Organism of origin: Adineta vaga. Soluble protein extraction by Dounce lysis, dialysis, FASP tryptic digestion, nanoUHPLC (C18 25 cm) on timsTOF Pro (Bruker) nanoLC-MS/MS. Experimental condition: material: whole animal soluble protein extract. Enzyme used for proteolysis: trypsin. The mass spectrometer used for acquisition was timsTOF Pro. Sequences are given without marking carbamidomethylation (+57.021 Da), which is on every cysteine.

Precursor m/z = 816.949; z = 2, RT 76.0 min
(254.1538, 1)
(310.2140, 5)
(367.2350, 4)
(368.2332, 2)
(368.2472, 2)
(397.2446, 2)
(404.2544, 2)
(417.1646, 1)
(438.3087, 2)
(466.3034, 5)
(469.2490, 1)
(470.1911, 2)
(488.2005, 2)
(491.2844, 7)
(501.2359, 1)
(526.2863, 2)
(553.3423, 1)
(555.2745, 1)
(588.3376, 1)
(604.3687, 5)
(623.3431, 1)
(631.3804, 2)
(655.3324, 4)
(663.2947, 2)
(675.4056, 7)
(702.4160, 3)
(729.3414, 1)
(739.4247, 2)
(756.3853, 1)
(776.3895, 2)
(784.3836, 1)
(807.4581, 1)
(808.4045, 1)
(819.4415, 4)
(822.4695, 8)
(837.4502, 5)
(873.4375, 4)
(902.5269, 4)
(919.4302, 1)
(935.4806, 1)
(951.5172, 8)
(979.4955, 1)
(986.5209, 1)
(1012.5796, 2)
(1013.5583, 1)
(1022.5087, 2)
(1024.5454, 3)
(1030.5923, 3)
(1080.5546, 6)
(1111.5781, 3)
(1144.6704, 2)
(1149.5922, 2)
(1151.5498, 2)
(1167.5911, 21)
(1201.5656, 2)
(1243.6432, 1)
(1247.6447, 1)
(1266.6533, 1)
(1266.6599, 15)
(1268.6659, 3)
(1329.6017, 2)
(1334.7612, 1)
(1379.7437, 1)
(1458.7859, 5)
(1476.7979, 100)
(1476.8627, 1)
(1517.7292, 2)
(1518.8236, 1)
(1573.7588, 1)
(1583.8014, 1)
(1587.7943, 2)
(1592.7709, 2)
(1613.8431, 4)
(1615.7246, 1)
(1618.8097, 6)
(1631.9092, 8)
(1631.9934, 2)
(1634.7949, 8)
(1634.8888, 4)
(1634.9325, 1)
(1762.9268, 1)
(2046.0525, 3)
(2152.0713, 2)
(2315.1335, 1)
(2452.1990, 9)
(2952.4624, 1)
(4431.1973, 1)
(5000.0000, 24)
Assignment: GVPIVSEEFALSGISK
Chance of being right: 99%
Other possibilities: none
PTMs: none
Calculated monoisotopic mass: 1631.8770 Da
Share of listed intensity explained: 56%
Order not fixed by the main ion series: G1-V2, G13-K16
Fragment ions:
404.2544  y4
491.2844  y5 +S
604.3687  y6 +L
675.4056  y7 +A
822.4695  y8 +F
951.5172  y9 +E
1080.5546  y10 +E
1167.5911  y11 +S
1266.6599  y12 +V
1379.7437  y13 +I
1476.7979  y14 +P
254.1538  b3 +GVP
367.2350  b4 +I
466.3034  b5 +V
1149.5922  y11-H2O
1458.7859  y14-H2O
1268.6659  b13-H2O
438.3087  a5
310.2140  internal-VPI
397.2446  internal-PIVS
526.2863  internal-PIVSE
655.3324  internal-PIVSEE